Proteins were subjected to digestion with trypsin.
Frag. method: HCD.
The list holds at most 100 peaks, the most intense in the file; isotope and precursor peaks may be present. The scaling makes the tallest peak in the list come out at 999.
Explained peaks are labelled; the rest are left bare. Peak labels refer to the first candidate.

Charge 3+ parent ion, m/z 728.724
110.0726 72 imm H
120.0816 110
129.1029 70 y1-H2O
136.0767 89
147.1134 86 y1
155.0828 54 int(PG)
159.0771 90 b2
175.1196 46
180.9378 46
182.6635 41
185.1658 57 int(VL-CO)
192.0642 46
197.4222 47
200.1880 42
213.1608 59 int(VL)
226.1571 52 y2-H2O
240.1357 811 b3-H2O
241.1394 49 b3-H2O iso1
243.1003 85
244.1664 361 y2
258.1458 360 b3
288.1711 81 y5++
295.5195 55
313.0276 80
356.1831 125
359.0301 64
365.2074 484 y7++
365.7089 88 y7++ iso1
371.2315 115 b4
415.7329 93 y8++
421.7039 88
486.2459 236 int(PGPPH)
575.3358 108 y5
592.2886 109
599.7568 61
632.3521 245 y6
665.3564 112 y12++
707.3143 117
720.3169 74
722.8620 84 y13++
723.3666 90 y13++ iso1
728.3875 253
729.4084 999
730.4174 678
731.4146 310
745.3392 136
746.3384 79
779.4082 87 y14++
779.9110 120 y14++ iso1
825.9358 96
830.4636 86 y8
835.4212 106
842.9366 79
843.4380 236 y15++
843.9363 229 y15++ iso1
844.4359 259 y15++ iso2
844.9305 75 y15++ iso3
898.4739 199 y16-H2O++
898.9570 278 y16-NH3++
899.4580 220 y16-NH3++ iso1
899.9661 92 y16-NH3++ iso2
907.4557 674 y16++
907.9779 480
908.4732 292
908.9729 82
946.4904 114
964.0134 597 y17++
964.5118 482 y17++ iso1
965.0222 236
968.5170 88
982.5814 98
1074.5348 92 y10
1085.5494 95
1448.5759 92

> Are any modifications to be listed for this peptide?
No, nothing to report.

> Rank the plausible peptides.
#1 ASVLQQLDRVDETPGPPHPK | 99%

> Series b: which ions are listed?
b2, b3 and b4.

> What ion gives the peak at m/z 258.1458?
m/z 258.1458: b3, the first 3 residues (ASV), charge 1+.

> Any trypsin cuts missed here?
The peptide has 1, after R9.